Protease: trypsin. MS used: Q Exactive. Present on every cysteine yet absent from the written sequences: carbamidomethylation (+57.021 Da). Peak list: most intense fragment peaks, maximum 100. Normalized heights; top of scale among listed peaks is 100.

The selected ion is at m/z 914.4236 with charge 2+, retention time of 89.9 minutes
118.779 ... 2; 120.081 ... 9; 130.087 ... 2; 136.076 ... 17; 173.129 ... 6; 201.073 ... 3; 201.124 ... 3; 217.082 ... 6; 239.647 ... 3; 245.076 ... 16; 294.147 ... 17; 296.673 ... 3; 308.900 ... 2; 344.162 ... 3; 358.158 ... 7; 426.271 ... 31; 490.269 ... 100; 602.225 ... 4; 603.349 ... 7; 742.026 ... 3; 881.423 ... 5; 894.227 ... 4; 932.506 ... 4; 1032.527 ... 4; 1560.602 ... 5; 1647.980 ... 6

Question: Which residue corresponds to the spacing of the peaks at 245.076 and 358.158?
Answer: The gap amounts to 113.082; the matching residue is leucine or isoleucine (L/I) at residue mass 113.084.

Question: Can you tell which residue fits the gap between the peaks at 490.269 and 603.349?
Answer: Spacing 113.080 -> leucine or isoleucine (L/I), residue mass 113.084.

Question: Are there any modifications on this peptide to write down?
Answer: Yes (oxidation on M14).

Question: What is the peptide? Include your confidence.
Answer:
1) DELDEMYSELIPVM(+15.99)K [firm, 99%]

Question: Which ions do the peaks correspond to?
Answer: y_2 at 294.147; y_4 at 490.269; y_5 at 603.349; y_8 at 932.506; b_2 at 245.076; b_3 at 358.158; b_5 at 602.225; y_1-NH3 at 130.087; y_4-CH4SO at 426.271; a_2 at 217.082; int. PVM(+15.99) at 344.162; immonium Y at 136.076

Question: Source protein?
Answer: Male fertility factor kl3 (kl-3, A8Y5B7), residues 3006 to 3020.